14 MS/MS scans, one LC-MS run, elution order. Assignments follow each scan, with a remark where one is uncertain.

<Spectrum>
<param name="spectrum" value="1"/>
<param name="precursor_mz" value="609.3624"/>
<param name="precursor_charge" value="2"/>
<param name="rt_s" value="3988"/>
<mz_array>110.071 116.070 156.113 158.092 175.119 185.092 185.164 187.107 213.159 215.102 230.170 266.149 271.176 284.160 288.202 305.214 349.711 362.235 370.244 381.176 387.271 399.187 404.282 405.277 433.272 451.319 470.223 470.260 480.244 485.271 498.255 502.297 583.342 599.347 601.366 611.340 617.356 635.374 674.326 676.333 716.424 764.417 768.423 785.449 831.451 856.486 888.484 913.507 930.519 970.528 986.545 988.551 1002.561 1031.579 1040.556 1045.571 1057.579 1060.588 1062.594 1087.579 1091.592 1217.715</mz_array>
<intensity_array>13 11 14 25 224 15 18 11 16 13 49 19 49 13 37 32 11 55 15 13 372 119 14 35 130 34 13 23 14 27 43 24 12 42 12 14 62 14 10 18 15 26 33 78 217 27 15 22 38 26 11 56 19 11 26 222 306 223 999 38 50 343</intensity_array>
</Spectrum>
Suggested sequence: [+304.2071]-GAPSVDVLR (99%)
Modifications: a TMTpro tag on the N-terminus; Formula: C47[13C]7H93N13[15N]2O16; Source protein: Collagen alpha-2(XI) chain (Col11a2, Q64739); Order not shown by the fragments: P3-S4
Identified fragments: 158.092 = y1-NH3+ | 175.119 = y1+ | 266.149 = int(PSV-H2O) | 271.176 = y2-NH3+ | 284.160 = int(PSV) | 288.202 = y2+ | 305.214 = intact tag | 362.235 = b1+ | 370.244 = y3-NH3+ | 387.271 = y3+ | 399.187 = int(PSVD) | 405.277 = a2+ | 433.272 = b2+ | 485.271 = y4-NH3+ | 498.255 = int(PSVDV) | 502.297 = y4+ | 599.347 = b4-H2O+ | 601.366 = y5+ | 611.340 = int(PSVDVL) | 617.356 = b4+ | 716.424 = b5+ | 768.423 = y7-NH3+ | 785.449 = y7+ | 831.451 = b6+ | 856.486 = y8+ | 930.519 = b7+ | 1217.715 = p+

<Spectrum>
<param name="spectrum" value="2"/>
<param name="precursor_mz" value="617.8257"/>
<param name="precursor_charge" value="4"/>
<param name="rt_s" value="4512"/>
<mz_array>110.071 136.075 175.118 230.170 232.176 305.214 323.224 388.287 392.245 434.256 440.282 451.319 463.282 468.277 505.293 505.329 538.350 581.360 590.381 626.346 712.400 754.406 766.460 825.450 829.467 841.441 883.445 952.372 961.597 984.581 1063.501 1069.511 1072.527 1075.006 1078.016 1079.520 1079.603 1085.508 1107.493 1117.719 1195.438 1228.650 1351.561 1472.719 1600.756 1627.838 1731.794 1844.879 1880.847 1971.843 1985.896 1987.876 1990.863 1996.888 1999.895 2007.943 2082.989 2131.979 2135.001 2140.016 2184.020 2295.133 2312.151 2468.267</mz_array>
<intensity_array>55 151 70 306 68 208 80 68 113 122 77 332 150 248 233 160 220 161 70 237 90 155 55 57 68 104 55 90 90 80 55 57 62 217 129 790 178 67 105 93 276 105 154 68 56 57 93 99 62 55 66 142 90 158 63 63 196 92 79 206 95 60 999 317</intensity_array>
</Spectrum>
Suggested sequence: [+304.2071]-YLMEEDEDAYK[+304.2071]K[+304.2071] + a sodium ion in place of a proton (+21.982 Da) (site open) (90%)
Source protein: Large ribosomal subunit protein uL18 (Rpl5, P47962)
Identified fragments: 136.075 = immonium Y | 305.214 = intact tag | 440.282 = a1+ | 451.319 = y1+ | 468.277 = b1+ | 581.360 = b2+ | 712.400 = b3+ | 841.441 = b4+ | 1107.493 = b6+ | 1117.719 = y4+ | 1351.561 = b8+ | 1627.838 = y8+ | 2468.267 = p+

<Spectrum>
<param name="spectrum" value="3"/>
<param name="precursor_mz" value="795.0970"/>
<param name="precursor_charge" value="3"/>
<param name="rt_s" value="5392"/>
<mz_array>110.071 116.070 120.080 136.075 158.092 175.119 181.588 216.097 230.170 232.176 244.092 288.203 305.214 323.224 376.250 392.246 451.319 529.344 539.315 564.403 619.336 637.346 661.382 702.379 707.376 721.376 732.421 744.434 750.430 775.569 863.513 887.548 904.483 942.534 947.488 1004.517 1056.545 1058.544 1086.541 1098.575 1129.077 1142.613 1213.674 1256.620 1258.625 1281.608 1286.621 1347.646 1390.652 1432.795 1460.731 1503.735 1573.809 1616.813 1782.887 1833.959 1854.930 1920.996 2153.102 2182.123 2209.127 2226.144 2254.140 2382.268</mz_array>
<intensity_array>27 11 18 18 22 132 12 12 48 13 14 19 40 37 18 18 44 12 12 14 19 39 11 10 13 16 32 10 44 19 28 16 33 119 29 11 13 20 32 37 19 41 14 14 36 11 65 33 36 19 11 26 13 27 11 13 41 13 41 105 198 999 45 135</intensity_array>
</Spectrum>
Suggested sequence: [+304.2071]-ASSSILINEAEPTTNIQIR with a sodium ion in place of a proton (+21.982 Da) (unlocalised) (90%)
Source protein: NSFL1 cofactor p47 (Nsfl1c, Q9CZ44)
Identified fragments: 158.092 = y1-NH3+ | 175.119 = y1+ | 288.203 = y2+ | 305.214 = intact tag | 376.250 = b1+ | 529.344 = y4+ | 619.336 = b4-H2O+ | 637.346 = b4+ | 732.421 = b5-H2O+ | 744.434 = y6+ | 750.430 = b5+ | 863.513 = b6+ | 942.534 = y8+ | 1004.517 = y18++ | 1142.613 = y10+ | 1390.652 = y12-NH3+ | 1503.735 = y13-NH3+ | 1616.813 = y14-NH3+ | 1833.959 = y16+ | 1854.930 = b15+ | 1920.996 = y17+

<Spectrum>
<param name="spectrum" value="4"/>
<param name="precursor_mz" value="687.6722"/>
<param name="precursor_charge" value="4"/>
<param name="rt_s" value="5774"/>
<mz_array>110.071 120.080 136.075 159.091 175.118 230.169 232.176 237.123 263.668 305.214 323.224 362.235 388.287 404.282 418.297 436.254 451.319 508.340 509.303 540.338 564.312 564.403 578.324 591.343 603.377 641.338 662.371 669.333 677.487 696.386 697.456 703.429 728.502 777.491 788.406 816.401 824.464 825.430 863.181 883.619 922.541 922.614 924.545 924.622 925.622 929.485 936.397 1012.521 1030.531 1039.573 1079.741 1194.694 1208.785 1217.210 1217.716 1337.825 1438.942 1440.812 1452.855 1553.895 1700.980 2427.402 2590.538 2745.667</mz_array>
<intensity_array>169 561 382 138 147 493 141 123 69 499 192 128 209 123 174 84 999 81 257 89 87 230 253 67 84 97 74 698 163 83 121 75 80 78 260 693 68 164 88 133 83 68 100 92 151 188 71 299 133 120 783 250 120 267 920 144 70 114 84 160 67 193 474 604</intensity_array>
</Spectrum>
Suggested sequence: [+304.2071]-LNK[+304.2071]DN[+0.9840]DTLK[+304.2071]DLLK[+304.2071] (90%)
Modifications: a TMTpro tag on the N-terminus, a TMTpro tag on K3, deamidation on N5, a TMTpro tag on K9 and a TMTpro tag on K13; Formula: C98[13C]28H215N21[15N]8O36; Source protein: Golgi reassembly-stacking protein 2 (Gorasp2, Q99JX3); Order not shown by the fragments: N2-D4, T7-D10
Identified fragments: 305.214 = intact tag | 418.297 = b1+ | 451.319 = y1+ | 540.338 = b4++ | 564.403 = y2+ | 677.487 = y3+ | 777.491 = y8++ | 1194.694 = b5+ | 1438.942 = y7+

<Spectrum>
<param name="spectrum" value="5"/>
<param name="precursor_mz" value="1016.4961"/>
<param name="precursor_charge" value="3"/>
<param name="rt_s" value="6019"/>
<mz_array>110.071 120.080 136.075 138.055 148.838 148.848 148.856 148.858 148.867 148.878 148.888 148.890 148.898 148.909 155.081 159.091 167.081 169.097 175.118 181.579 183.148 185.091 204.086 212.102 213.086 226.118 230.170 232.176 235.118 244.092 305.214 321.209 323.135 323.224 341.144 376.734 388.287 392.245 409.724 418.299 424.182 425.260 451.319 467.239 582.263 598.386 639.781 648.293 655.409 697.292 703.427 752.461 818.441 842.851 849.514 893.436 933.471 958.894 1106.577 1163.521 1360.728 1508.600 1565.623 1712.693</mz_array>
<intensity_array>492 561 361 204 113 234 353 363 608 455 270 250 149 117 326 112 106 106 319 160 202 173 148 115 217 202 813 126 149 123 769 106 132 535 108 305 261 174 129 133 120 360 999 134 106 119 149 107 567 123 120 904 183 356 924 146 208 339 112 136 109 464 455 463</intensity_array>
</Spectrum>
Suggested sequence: [+304.2071]-RNQDDDDDDDGFFGPALPPGFK[+304.2071] with an M+1 precursor (99%)
Modifications: a TMTpro tag on the N-terminus and a TMTpro tag on K22; Formula: C122[13C]14H198N30[15N]4O45; Source protein: GPALPP motifs-containing protein 1 (Gpalpp1, Q69ZC8); Order not shown by the fragments: R1-D4, F13-G14, P15-L17
Identified fragments: 120.080 = immonium F | 155.081 = int(GP) | 169.097 = int(PA) | 226.118 = int(GPA) | 244.092 = int(QD) | 305.214 = intact tag | 376.734 = y4++ | 409.724 = b4++ | 425.260 = y5++ | 451.319 = y1+ | 467.239 = b5++ | 582.263 = b7++ | 598.386 = y2+ | 639.781 = b8++ | 655.409 = y3+ | 697.292 = b9++ | 752.461 = y4+ | 818.441 = b4+ | 849.514 = y5+ | 933.471 = b5+ | 958.894 = b14++ | 1163.521 = b7+ | 1508.600 = b10+ | 1565.623 = b11+ | 1712.693 = b12+

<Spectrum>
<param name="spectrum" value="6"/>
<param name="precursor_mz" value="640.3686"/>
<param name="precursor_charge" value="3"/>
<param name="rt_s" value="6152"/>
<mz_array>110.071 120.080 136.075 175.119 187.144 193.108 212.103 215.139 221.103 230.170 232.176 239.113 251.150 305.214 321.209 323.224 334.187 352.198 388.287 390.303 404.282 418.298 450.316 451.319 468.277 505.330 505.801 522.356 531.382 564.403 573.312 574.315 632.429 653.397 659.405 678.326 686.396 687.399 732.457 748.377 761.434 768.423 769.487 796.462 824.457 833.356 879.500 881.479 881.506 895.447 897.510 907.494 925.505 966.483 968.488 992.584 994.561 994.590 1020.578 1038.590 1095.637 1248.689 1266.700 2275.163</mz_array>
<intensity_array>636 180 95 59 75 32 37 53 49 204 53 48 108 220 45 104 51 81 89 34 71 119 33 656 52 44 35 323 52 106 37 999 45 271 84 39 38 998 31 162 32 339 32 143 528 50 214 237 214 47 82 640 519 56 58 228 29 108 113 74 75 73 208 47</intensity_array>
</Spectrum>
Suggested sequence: [+304.2071]-PGDLHTLLDMAK[+304.2071] (99%)
Modifications: a TMTpro tag on the N-terminus and a TMTpro tag on K12; Formula: C73[13C]14H145N17[15N]4O24S; Source protein: Pre-rRNA-processing protein TSR1 homolog (Tsr1, Q5SWD9); Order not shown by the fragments: P1-D3
Identified fragments: 110.071 = immonium H | 187.144 = int(TL-CO) | 215.139 = int(TL) | 221.103 = int(HT-H2O) | 239.113 = int(HT) | 251.150 = int(LH) | 305.214 = intact tag | 334.187 = int(LHT-H2O) | 352.198 = int(LHT) | 451.319 = y1+ | 505.330 = y2-NH3+ | 522.356 = y2+ | 574.315 = b3+ | 653.397 = y3+ | 659.405 = a4+ | 687.399 = b4+ | 768.423 = y4+ | 796.462 = a5+ | 824.457 = b5+ | 881.506 = y5+ | 897.510 = a6+ | 907.494 = b6-H2O+ | 925.505 = b6+ | 994.590 = y6+ | 1020.578 = b7-H2O+ | 1038.590 = b7+ | 1095.637 = y7+ | 1248.689 = b9-H2O+ | 1266.700 = b9+

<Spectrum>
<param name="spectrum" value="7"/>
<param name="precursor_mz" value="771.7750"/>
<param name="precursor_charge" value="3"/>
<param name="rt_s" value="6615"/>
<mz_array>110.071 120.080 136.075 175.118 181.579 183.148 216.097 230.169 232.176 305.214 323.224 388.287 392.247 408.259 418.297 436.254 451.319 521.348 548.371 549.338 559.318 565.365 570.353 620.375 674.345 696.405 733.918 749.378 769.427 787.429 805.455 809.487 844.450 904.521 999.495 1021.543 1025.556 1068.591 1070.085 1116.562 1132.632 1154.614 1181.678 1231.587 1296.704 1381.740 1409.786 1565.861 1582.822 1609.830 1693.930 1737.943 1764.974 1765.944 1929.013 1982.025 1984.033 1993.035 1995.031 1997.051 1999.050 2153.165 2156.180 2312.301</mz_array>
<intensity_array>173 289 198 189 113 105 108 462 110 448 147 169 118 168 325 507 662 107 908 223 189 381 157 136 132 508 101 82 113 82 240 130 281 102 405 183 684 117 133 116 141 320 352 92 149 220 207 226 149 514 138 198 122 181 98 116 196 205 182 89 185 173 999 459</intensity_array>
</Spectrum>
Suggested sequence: no peptide assigned

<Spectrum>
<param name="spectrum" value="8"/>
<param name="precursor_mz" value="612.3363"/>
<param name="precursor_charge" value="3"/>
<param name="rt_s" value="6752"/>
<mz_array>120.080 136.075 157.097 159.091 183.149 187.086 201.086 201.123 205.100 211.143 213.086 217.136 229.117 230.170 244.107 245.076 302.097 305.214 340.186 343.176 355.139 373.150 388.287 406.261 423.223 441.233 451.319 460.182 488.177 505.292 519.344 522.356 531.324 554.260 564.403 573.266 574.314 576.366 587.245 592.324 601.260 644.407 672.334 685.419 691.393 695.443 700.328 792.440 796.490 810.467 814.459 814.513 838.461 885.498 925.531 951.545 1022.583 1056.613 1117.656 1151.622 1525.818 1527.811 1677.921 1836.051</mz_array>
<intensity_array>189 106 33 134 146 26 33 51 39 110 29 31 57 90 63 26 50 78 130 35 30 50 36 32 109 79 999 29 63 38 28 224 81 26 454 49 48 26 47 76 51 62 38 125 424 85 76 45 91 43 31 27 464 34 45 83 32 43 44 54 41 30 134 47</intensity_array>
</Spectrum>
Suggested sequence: LDEGWVPLETMIK[+304.2071] (99%)
Modifications: a TMTpro tag on K13; Formula: C78[13C]7H136N16[15N]2O24S; Source protein: Lupus La protein homolog (Ssb, P32067); Order not shown by the fragments: L1-D2, E3-W5, P7-L8
Identified fragments: 159.091 = immonium W | 201.123 = a2+ | 229.117 = b2+ | 302.097 = int(DEG) | 305.214 = intact tag | 340.186 = int(PLE) | 343.176 = int(GWV) | 355.139 = int(EGW-H2O) | 373.150 = int(EGW) | 441.233 = int(PLET) | 451.319 = y1+ | 488.177 = int(DEGW) | 564.403 = y2+ | 573.266 = a5+ | 601.260 = b5+ | 672.334 = a6+ | 695.443 = y3+ | 700.328 = b6+ | 796.490 = y4+ | 925.531 = y5+ | 1117.656 = y7-H2O+

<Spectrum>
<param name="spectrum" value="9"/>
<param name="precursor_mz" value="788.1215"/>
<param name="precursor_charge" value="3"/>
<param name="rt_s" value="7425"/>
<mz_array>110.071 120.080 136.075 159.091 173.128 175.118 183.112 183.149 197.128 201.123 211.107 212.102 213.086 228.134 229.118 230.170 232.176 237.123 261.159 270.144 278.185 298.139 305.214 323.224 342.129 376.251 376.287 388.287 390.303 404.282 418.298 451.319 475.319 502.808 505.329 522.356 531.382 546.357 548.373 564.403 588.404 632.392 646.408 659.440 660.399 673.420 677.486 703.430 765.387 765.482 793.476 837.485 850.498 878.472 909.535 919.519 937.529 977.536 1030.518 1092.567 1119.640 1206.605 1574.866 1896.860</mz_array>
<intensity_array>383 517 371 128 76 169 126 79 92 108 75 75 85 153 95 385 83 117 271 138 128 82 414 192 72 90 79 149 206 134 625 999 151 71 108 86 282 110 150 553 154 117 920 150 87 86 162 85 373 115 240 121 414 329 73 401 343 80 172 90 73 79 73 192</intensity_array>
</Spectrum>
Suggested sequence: [+304.2071]-AC[+57.0215]TQLVDNLVEHILK[+304.2071] with an M+1 precursor (99%)
Modifications: a TMTpro tag on the N-terminus, carbamidomethylation on C2 and a TMTpro tag on K15; Formula: C92[13C]14H179N23[15N]4O30S; Source protein: Nipped-B-like protein (Nipbl, Q6KCD5); Order not shown by the fragments: C2-Q4, L9-H12
Identified fragments: 110.071 = immonium H | 305.214 = intact tag | 376.251 = b1+ | 451.319 = y1+ | 564.403 = y2+ | 677.486 = y3+ | 765.387 = b4+ | 878.472 = b5+ | 977.536 = b6+ | 1092.567 = b7+ | 1206.605 = b8+

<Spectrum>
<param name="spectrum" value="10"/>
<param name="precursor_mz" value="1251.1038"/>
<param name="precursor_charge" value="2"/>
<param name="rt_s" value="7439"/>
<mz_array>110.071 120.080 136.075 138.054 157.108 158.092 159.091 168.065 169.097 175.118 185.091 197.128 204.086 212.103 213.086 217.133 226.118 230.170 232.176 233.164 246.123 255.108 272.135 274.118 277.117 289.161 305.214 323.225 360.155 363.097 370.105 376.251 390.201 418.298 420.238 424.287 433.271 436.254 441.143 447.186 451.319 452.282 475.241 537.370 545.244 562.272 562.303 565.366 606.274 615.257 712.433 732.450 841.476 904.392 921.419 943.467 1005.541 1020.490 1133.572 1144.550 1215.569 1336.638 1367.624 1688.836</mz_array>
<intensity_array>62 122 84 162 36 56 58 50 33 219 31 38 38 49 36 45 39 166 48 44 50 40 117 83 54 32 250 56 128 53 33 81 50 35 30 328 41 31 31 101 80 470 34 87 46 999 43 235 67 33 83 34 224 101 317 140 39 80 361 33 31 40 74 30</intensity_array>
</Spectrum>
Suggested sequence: [+304.2071]-FIFEYC[+57.0215]SDIVPFDSWNR with an M+2 precursor (99%)
Modifications: a TMTpro tag on the N-terminus and carbamidomethylation on C6; Formula: C111[13C]7H164N24[15N]2O32S; Source protein: Tumor necrosis factor receptor superfamily member 10B (Tnfrsf10b, Q9QZM4); Order not shown by the fragments: Y5-D8, P11-D13
Identified fragments: 120.080 = immonium F | 136.075 = immonium Y | 157.108 = y1-H2O+ | 158.092 = y1-NH3+ | 159.091 = immonium W | 175.118 = y1+ | 197.128 = int(VP) | 246.123 = int(SW-CO) | 272.135 = y2-NH3+ | 274.118 = int(SW) | 277.117 = int(FE) | 289.161 = y2+ | 305.214 = intact tag | 360.155 = int(PFD) | 363.097 = int(C[+57.0215]SD) | 390.201 = int(IFE) | 424.287 = a1+ | 447.186 = int(PFDS) | 452.282 = b1+ | 475.241 = y3+ | 537.370 = a2+ | 545.244 = y4-NH3+ | 562.272 = y4+ | 565.366 = b2+ | 712.433 = b3+ | 841.476 = b4+ | 904.392 = y7-NH3+ | 921.419 = y7+ | 1020.490 = y8+ | 1133.572 = y9+

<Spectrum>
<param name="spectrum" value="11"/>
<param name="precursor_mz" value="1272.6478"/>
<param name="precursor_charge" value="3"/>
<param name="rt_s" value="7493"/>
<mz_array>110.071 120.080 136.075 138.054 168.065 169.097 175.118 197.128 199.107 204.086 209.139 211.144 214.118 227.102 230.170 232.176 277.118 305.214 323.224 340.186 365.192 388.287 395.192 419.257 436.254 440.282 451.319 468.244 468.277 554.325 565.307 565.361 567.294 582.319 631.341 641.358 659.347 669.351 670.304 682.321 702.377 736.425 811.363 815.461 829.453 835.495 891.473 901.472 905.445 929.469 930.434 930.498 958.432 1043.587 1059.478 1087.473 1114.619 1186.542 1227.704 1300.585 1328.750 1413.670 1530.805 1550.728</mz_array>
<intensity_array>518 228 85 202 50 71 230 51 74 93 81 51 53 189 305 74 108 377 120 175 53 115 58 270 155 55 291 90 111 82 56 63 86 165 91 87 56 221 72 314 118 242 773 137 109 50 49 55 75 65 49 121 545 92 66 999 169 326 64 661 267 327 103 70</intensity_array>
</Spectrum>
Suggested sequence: [+304.2071]-MMDEFEVNIHVPAPELQSDTIAITGLAANLDR with an M+1 precursor (98%)
Modifications: a TMTpro tag on the N-terminus; Formula: C160[13C]7H269N41[15N]2O54S2; Source protein: Vigilin (Hdlbp, Q8VDJ3); Order not shown by the fragments: V11-Q17, S18-D19, G25-L26, A27-D31
Identified fragments: 110.071 = immonium H | 120.080 = immonium F | 169.097 = int(PA) | 175.118 = y1+ | 197.128 = int(VP) | 199.107 = int(PE-CO) | 214.118 = int(VN) | 227.102 = int(PE) | 277.118 = int(EF) | 305.214 = intact tag | 340.186 = int(PEL) | 365.192 = int(NIH) | 395.192 = int(PAPE) | 436.254 = b1+ | 468.244 = int(PELQ) | 567.294 = b2+ | 659.347 = y6+ | 670.304 = int(PELQSD) | 682.321 = b3+ | 811.363 = b4+ | 829.453 = y8+ | 930.434 = a5+ | 930.498 = y9+ | 958.432 = b5+ | 1043.587 = y10+ | 1059.478 = a6+ | 1087.473 = b6+ | 1114.619 = y11+ | 1186.542 = b7+ | 1227.704 = y12+ | 1300.585 = b8+ | 1328.750 = y13+ | 1413.670 = b9+ | 1530.805 = y15+ | 1550.728 = b10+

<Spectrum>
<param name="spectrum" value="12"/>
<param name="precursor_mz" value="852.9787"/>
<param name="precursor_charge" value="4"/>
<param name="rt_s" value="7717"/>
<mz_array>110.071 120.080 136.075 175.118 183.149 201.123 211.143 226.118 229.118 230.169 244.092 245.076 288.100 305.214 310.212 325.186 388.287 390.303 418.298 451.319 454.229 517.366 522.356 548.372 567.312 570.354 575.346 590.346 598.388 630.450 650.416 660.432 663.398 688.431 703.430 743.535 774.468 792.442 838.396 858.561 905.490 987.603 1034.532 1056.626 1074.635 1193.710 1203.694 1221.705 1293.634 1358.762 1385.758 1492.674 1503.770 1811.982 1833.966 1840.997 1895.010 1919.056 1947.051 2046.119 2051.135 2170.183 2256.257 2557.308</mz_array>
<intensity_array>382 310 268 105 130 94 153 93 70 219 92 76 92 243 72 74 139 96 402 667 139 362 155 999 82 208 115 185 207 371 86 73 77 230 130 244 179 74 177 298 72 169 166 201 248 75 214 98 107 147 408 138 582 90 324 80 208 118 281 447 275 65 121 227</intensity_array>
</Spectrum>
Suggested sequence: [+304.2071]-IVLLDESFHPLNELVPLVYVEDPK[+304.2071], carrying a sodium ion in place of a proton (+21.982 Da) at an undetermined site (90%)
Source protein: Alpha-2-macroglobulin (A2M, Q7SIH1)
Identified fragments: 110.071 = immonium H | 120.080 = immonium F | 136.075 = immonium Y | 183.149 = int(PL-CO) | 201.123 = int(LD-CO) | 211.143 = int(PL) | 229.118 = int(LD) | 245.076 = int(DE) | 305.214 = intact tag | 310.212 = int(LVP) | 325.186 = int(PLN) | 390.303 = a1+ | 418.298 = b1+ | 451.319 = y1+ | 517.366 = b2+ | 548.372 = y2+ | 630.450 = b3+ | 663.398 = y3+ | 743.535 = b4+ | 792.442 = y4+ | 858.561 = b5+ | 987.603 = b6+ | 1056.626 = b7-H2O+ | 1074.635 = b7+ | 1193.710 = a8+ | 1203.694 = b8-H2O+ | 1221.705 = b8+ | 1358.762 = b9+ | 1833.966 = b13+ | 1840.997 = y13+ | 1919.056 = a14+ | 1947.051 = b14+ | 2046.119 = b15+ | 2051.135 = y15+ | 2170.183 = y16-H2O+ | 2256.257 = b17+

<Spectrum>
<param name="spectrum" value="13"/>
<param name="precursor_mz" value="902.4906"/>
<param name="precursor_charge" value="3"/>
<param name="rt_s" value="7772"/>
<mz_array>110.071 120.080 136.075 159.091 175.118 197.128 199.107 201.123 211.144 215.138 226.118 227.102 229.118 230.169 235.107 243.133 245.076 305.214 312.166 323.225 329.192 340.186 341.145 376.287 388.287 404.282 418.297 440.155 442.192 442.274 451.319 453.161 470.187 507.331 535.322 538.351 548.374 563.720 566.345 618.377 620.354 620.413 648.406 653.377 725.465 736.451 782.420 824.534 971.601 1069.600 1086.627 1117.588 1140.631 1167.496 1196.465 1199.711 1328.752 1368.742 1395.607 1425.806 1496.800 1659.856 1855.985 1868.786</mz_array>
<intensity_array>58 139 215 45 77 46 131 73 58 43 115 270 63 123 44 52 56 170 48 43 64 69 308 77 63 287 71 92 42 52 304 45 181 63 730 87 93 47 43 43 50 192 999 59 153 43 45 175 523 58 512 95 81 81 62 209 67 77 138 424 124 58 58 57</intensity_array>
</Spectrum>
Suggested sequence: [+304.2071]-VMIPQDEYPEIN[+0.9840]FVGLLIGPR (99%)
Modifications: a TMTpro tag on the N-terminus and deamidation on N12; Formula: C119[13C]7H198N26[15N]2O35S; Source protein: Splicing factor 1 (Sf1, Q64213); Order not shown by the fragments: P4-E7, G15-L17, G19-P20
Identified fragments: 120.080 = immonium F | 136.075 = immonium Y | 175.118 = y1+ | 199.107 = int(PE-CO) | 201.123 = int(IN[+0.9840]-CO) | 211.144 = int(IP) | 215.138 = int(EI-CO) | 226.118 = int(PQ) | 227.102 = int(PE) | 229.118 = int(IN[+0.9840]) | 243.133 = int(EI) | 245.076 = int(DE) | 305.214 = intact tag | 312.166 = y3-NH3+ | 329.192 = y3+ | 340.186 = int(PEI) | 341.145 = int(PQD) | 376.287 = a1+ | 404.282 = b1+ | 442.274 = y4+ | 470.187 = int(PQDE) | 507.331 = a2+ | 535.322 = b2+ | 620.413 = a3+ | 648.406 = b3+ | 725.465 = y7+ | 824.534 = y8+ | 971.601 = y9+ | 1069.600 = y10-NH3+ | 1086.627 = y10+ | 1117.588 = b7+ | 1199.711 = y11+ | 1328.752 = y12+ | 1425.806 = y13+

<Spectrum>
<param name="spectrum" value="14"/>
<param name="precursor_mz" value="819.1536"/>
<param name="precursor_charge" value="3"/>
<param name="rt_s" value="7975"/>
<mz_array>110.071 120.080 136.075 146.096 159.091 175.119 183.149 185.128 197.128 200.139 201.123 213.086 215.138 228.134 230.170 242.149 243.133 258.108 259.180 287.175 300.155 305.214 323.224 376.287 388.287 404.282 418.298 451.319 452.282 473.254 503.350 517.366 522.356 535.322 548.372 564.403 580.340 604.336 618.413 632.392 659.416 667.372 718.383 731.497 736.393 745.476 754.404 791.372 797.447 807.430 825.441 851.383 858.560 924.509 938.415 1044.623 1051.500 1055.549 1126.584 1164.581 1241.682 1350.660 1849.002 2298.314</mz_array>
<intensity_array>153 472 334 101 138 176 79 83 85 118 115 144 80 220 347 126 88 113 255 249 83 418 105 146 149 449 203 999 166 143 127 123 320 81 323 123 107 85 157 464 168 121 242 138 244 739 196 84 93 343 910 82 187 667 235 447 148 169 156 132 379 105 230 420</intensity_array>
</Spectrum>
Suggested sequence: no reliable match

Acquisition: The sample was prepared from Mus musculus. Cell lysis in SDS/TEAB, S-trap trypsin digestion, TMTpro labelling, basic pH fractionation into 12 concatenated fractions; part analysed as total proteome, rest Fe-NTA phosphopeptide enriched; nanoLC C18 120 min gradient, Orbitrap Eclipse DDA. Sample conditions: material: chondrocytes; extract: total protein (unenriched); fraction: 12. Proteins were digested with trypsin.